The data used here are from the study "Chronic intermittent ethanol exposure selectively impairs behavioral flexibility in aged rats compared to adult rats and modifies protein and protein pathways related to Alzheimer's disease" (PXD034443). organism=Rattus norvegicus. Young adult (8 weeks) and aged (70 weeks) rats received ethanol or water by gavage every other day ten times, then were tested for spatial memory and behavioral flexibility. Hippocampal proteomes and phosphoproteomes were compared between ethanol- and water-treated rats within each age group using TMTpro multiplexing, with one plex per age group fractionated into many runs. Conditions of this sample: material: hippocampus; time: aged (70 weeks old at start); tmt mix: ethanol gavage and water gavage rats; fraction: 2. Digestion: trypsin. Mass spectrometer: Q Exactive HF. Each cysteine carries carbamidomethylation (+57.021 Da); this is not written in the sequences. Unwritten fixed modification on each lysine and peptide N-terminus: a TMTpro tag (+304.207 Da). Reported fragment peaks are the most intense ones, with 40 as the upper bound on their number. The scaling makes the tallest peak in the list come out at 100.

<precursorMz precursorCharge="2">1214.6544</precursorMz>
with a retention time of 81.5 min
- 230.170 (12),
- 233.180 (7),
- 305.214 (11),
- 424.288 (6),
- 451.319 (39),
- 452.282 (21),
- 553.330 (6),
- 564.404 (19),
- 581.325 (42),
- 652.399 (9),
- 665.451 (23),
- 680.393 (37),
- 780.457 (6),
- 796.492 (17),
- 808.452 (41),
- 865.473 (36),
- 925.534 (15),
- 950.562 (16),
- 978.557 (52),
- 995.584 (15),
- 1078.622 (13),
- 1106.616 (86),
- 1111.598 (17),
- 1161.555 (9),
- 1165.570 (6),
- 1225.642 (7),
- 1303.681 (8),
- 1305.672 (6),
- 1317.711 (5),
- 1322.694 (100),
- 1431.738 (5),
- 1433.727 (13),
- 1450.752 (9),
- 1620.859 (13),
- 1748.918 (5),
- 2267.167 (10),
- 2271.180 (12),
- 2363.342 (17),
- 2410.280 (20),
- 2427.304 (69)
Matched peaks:
y1	451.32
y2	564.40
y3	665.45
y4	796.49
y5	925.53
y7	1111.60
y8	1225.64
y9	1322.69
y10	1450.75
y12	1620.86
y13	1748.92
b1	452.28
b2	581.33
b3	680.39
b4	808.45
b5	865.47
b6	978.56
b7	1106.62
b9	1317.71
y9-NH3	1305.67
y10-NH3	1433.73
a1	424.29
a2	553.33
a3	652.40
a4	780.46
a6	950.56
a7	1078.62
intact tag	305.21
Possible identities:
1. FEVQGLQPNGEEMTLK - 99%
Mods: only the fixed ones
Error: -0.9 ppm
Explained intensity: 78%
Backbone bonds with an ion: 14 of 15
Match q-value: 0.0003
From protein: Ubiquitin-like modifier-activating enzyme 1 (Uba1, Q5U300)
Position in protein: 958-973
Organism: Rattus norvegicus
Observed mass: 2427.294 Da
Order not shown by the fragments: G10-E11